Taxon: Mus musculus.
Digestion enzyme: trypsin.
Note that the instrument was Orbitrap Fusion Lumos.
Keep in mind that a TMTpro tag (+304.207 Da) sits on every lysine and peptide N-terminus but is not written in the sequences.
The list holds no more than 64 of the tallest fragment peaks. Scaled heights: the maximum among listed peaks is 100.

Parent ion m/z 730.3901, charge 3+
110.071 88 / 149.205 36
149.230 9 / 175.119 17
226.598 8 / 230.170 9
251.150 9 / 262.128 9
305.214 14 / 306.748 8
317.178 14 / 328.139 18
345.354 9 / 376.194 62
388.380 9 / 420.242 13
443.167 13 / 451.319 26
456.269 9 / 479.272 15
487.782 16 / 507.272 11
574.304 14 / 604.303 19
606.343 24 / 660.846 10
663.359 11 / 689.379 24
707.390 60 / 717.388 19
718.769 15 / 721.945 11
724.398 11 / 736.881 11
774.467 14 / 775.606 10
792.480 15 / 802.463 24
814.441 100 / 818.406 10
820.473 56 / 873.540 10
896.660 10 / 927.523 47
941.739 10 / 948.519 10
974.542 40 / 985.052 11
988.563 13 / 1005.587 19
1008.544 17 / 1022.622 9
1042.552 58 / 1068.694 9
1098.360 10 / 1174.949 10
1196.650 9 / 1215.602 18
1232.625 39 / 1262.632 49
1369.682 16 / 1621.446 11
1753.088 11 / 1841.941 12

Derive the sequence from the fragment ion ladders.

In neutral form, the 3+ precursor at m/z 730.3901 has a mass of 2188.148 Da.

y series, C-terminal residue first, counted from water plus a proton (19.018):
y1 175.119: +156.101 = R
y ion 376.194: +201.075 = a mass that would fit N + S
y ion 604.303: +228.109 = a mass that would fit D + L/I, or E + V, or M + P
y ion 717.388: +113.085 = L/I
y ion 814.441: +97.053 = P
y ion 927.523: +113.082 = L/I
y ion 1042.552: +115.029 = D
y ion 1232.625: +190.073 = W(+3.99)
y ion 1369.682: +137.057 = H
From the final y ion to the full peptide (MH+): 819.47 = unidentified residues

b fragments, read from the N-terminus, starting with one proton (1.007):
b1 420.242: +419.235 = D with the terminal +304.21
b2 507.272: +87.030 = S
b3 606.343: +99.071 = V
b4 707.390: +101.047 = T
b5 820.473: +113.083 = L/I
b ion 1262.632: +442.159 = unidentified residues

Result: DSVTLHW[+3.9949]DLPL[228.109][201.075]R, incomplete where a mass is shown. Leu and Ile weigh the same, so both are written L.

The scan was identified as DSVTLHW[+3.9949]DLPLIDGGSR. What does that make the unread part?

The gap of 228.109 is ID, calculated 228.111.
The gap of 201.075 is GGS, calculated 201.075.
Peptide mass: 2188.145 Da (calculated).

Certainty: 0.90
Peak identities: imm(H) 110.07 | y1 175.12 | internal-LH 251.15 | whole tag 305.21 | internal-HW[+3.9949] 328.14 | y4 376.19 | b1 420.24 | internal-HW[+3.9949]D 443.17 | b6(2+) 479.27 | b2 507.27 | b7(2+) 574.30 | y6 604.30 | b3 606.34 | b4-18 689.38 | b4 707.39 | y7 717.39 | b10(2+) 736.88 | a5 792.48 | b5-18 802.46 | y8 814.44 | b5 820.47 | y9 927.52 | y10 1042.55 | y11-17 1215.60 | y11 1232.63 | b8 1262.63 | y12 1369.68